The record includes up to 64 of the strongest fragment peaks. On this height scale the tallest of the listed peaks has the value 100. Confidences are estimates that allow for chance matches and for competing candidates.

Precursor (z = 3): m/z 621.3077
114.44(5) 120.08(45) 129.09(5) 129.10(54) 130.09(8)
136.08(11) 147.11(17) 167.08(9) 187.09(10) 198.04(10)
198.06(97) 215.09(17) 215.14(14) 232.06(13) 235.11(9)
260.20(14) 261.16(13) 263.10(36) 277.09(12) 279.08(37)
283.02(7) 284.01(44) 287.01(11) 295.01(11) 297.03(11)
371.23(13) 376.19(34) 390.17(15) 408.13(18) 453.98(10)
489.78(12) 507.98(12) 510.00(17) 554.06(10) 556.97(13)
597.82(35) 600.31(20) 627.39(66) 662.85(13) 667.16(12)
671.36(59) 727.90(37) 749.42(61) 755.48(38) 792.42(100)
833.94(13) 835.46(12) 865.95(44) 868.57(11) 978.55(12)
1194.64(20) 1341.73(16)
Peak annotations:
y_1	147.11
y_2	260.20
y_6	749.42
y_8	978.55
y_8^2	489.78
y_10	1194.64
y_10^2	597.82
y_11	1341.73
y_11^2	671.36
y_12^2	727.90
y_13^2	792.42
y_14^2	865.95
b_2	279.08
b_3	408.13
y_1-H2O	129.10
y_1-NH3	130.09
y_3-NH3	371.23
y_11-NH3^2	662.85
y_14-CH4SO^2	833.94
b_2-CH4SO	215.09
int. FS	235.11
int. IF	261.16
int. M(+15.99)E	277.09
int. M(+15.99)EI	390.17
imm. F	120.08
ID: MM(+15.99)EIFSETKDVFQLK - fairly high, 85%; alternatively M(+15.99)MEIFSETKDVFQLK - very low, 15%
Localization is not certain.
Modifications: oxidation on M2
Chemical formula: C83H132N18O26S2
Matched intensity: 56%
Backbone bonds with an ion: 9 of 14
Protein's organism: Homo sapiens
Precursor neutral mass: 1860.901 Da
Residues the ladder does not order: S6-E7, T8-K9, D10-Q13

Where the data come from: Sample origin: Homo sapiens. Enzymatic digestion was performed using trypsin. Spectra were acquired by HCD fragmentation.